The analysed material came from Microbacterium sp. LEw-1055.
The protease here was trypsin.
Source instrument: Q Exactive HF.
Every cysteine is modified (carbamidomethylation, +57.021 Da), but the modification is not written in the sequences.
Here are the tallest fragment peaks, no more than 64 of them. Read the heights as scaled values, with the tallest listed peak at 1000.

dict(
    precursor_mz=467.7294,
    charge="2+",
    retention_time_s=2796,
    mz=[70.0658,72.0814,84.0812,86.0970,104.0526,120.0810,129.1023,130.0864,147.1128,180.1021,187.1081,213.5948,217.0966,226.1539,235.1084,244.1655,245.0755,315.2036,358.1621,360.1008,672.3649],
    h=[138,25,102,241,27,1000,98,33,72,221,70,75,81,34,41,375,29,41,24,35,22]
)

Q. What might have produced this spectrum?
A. FDDELAPK
Assignment confidence: very strong

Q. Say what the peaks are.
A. {"immonium F": 120.0810, "y2": 244.1655, "immonium L/I": 86.0970, "immonium P": 70.0658, "immonium K-NH3": 84.0812, "y1-H2O": 129.1023, "y1": 147.1128, "a2": 235.1084, "y3": 315.2036, "internal DDE": 360.1008, "y2-H2O": 226.1539, "y1-NH3": 130.0864, "internal DE": 245.0755, "internal DEL": 358.1621, "y6": 672.3649}

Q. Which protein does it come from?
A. Succinate--CoA ligase [ADP-forming] subunit beta (sucC, A0A2T7W0C1, Microbacterium testaceum), residues 161 to 168.